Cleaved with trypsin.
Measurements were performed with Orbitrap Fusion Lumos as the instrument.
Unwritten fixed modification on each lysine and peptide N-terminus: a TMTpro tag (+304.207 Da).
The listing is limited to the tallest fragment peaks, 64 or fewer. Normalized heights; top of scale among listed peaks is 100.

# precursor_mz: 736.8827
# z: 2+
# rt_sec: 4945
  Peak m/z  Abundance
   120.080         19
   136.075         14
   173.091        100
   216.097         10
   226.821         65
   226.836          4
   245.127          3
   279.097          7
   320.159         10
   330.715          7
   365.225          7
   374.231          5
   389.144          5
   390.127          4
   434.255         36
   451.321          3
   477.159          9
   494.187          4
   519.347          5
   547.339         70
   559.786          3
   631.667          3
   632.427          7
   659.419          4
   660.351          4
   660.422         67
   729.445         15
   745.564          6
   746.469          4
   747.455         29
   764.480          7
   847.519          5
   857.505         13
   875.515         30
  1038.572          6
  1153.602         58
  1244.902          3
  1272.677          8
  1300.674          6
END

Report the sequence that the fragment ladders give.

Converting the precursor at m/z 736.8827 (2+) to neutral mass gives 1471.751 Da.

For the b series, read from the N-terminus and start from a proton (1.007):
b1 434.255: +433.248 = E with the terminal +304.21
b2 547.339: +113.084 = L/I
b3 660.422: +113.083 = L/I
b4 747.455: +87.033 = S
b5 875.515: +128.060 = Q
b6 1038.572: +163.057 = Y
b7 1153.602: +115.030 = D
b8 1300.674: +147.072 = F
(MH+ - H2O) less the final b ion: 154.07 = maybe G + P; order not shown

The steps fix ELLSQYDF(154.07 Da), where a mass stands for residues that they leave open. L is written for L/I.

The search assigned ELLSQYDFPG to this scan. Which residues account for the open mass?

The gap of 154.07 is PG, calculated 154.074.
Calculated mass 1471.752 Da; observed 1471.751 Da.

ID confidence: firm, 99%
Labelled peaks: {"120.080": "imm. F", "136.075": "imm. Y", "173.091": "y2", "216.097": "int SQ", "245.127": "int FP", "279.097": "int YD", "320.159": "y3", "434.255": "b1", "494.187": "int SQYD", "519.347": "a2", "547.339": "b2", "632.427": "a3", "660.422": "b3", "729.445": "b4-H2O", "747.455": "b4", "847.519": "a5", "857.505": "b5-H2O", "875.515": "b5", "1038.572": "b6", "1153.602": "b7", "1272.677": "a8", "1300.674": "b8"}